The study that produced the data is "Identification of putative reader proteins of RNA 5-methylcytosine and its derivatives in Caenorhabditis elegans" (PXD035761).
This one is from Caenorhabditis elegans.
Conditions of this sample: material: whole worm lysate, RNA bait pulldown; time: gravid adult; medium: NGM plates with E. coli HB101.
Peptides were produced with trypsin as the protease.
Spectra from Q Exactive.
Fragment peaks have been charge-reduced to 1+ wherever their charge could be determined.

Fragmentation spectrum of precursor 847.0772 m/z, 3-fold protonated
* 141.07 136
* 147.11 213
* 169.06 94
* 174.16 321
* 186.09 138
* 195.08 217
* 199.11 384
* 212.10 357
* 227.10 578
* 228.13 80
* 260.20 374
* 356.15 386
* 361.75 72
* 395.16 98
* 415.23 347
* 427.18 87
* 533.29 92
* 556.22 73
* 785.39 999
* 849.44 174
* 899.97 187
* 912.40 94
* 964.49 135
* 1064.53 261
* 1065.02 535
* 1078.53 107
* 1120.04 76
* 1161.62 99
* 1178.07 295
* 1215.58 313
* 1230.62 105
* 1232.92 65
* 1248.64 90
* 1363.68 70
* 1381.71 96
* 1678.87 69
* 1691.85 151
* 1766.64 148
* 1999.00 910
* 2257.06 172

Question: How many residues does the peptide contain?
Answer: 24 residues long.

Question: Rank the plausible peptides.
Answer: ANPEEAETAVQALHDSTIEGTDLK 99%

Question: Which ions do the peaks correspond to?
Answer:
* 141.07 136 unassigned
* 147.11 213 y1
* 169.06 94 b2-NH3
* 174.16 321 unassigned
* 186.09 138 b2
* 195.08 217 unassigned
* 199.11 384 unassigned
* 212.10 357 unassigned
* 227.10 578 unassigned
* 228.13 80 unassigned
* 260.20 374 y2
* 356.15 386 PEE internal
* 361.75 72 unassigned
* 395.16 98 b4-NH3
* 415.23 347 unassigned
* 427.18 87 PEEA internal
* 533.29 92 y5
* 556.22 73 PEEAE internal
* 785.39 999 y22(3+)
* 849.44 174 y16(2+)
* 899.97 187 y17(2+)
* 912.40 94 unassigned
* 964.49 135 y18(2+)
* 1064.53 261 y20(2+)
* 1065.02 535 y20(2+) iso1
* 1078.53 107 y10
* 1120.04 76 y21-H2O(2+)
* 1161.62 99 unassigned
* 1178.07 295 unassigned
* 1215.58 313 y11
* 1230.62 105 unassigned
* 1232.92 65 unassigned
* 1248.64 90 unassigned
* 1363.68 70 unassigned
* 1381.71 96 y13-H2O
* 1678.87 69 unassigned
* 1691.85 151 unassigned
* 1766.64 148 unassigned
* 1999.00 910 y19
* 2257.06 172 y21